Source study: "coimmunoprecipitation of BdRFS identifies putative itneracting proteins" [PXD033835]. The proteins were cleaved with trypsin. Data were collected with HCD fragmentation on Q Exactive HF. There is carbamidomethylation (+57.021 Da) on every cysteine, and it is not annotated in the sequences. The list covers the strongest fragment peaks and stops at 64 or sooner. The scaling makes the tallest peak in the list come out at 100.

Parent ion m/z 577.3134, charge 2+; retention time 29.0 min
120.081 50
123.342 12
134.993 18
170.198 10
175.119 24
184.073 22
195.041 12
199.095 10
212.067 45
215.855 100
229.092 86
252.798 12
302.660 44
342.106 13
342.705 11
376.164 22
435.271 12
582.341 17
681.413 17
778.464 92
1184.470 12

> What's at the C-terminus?
Arginine, written R.

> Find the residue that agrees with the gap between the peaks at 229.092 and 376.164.
A residue mass of 147.068, that of phenylalanine (F), matches the observed gap of 147.072.

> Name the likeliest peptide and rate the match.
NNFPVFFIR [99%]

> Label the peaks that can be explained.
y6 (778.464) | b2 (229.092) | Imm-F (120.081) | b2-NH3 (212.067) | y1 (175.119) | b3 (376.164) | y4 (582.341) | y5 (681.413) | y3 (435.271)